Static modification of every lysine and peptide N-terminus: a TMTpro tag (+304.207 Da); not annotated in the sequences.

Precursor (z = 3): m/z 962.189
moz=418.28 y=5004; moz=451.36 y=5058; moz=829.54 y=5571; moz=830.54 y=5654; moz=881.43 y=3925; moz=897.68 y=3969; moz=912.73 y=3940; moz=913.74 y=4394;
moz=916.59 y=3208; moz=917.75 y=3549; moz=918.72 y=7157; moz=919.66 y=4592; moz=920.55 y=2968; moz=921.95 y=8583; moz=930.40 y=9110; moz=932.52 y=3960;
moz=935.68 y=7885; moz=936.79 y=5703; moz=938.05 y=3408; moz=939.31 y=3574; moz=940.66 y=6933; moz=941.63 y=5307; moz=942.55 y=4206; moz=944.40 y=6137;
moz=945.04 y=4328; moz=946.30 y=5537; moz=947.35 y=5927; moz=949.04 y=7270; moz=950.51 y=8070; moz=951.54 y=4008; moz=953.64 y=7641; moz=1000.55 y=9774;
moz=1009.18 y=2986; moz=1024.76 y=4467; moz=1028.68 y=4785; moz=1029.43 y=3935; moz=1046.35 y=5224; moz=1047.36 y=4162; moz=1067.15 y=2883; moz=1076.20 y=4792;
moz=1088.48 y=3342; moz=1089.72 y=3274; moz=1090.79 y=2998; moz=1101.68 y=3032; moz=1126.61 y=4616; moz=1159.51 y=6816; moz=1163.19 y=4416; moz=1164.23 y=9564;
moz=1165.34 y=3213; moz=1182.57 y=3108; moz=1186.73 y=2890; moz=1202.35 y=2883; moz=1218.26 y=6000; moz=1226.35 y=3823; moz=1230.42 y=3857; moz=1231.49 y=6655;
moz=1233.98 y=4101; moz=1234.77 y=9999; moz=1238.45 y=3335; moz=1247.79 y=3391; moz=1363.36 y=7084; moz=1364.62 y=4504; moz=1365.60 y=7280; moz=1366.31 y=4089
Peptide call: LPISDSPPDTQEIHVIEQEK selected as M+1 (prob. 85%)
Mods: only the fixed ones
Theoretical neutral mass: 2882.5522 Da
Bond coverage: 8 of 19
Protein: Protein ELYS (AHCTF1, Q8WYP5)
Residues: 1508-1527
Species: Homo sapiens
Precursor neutral mass: 2883.545 Da (M+1 peak)
Ions assigned:
y1: 451.36
y5: 950.51
y7: 1186.73
y11^2: 829.54
y13^2: 935.68
y19^2: 1233.98
b1: 418.28
b5: 830.54
b17^2: 1088.48
y5 iso1: 951.54

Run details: Species: Homo sapiens. Sample details: strain: HEK293T; material: cultured cells; extract: AHA-labelled newly synthesized proteins, streptavidin enrichment. For digestion, trypsin was used. Fragmentation was carried out by CID, with Orbitrap Fusion Lumos as the instrument. Low-resolution MS/MS; allow 0.5 m/z on fragment masses.